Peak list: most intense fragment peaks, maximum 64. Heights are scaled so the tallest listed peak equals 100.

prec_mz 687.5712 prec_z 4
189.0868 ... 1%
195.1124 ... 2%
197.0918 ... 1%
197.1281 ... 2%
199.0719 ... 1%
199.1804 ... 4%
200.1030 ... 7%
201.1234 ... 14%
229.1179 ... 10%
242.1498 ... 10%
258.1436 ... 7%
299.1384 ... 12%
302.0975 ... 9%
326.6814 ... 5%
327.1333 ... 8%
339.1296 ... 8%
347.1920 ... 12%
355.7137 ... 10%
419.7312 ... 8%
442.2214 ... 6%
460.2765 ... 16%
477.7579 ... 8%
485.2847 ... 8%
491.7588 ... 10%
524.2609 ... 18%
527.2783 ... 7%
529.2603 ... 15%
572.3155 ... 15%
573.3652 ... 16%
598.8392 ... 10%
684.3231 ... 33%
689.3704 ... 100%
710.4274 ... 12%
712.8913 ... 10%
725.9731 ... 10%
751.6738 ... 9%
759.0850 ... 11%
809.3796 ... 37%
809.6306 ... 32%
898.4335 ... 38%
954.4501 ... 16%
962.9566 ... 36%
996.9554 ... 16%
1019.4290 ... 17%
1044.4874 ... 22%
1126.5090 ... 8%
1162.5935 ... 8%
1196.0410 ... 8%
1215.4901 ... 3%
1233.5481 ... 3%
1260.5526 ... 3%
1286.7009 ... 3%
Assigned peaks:
y3 +AEK: 347.1920
y4 +L: 460.2765
y5 +L: 573.3652
y6 2+ +H: 355.7137
y15 2+: 898.4335
y16 2+ +E: 962.9566
y17 2+ +Y: 1044.4874
y20 2+ +GDM: 1196.0410
y21 2+ +E: 1260.5526
b5: 529.2603
b17 2+: 1019.4290
y2-H2O: 258.1436
y16-NH3 2+: 954.4501
int EGD: 302.0975
Ranking: {"KVEGDMYESANSRDEYYHLLAEK": "90%"}
Precursor mass error: +0.4 ppm; Matched intensity: 32%; Bonds covered: 10 of 22; Observed mass: 2746.256 Da; Order taken from the database: K1-V2, G4-D5, S9-Y17, A21-K23

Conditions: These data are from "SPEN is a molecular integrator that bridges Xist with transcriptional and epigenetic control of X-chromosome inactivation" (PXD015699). The analysed material came from Mus musculus. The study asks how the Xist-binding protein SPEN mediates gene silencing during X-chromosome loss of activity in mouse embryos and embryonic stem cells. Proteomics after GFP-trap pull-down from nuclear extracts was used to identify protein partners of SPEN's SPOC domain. The digesting enzyme was trypsin. Peptides were fragmented with HCD and the spectra were recorded on Q Exactive HF-X.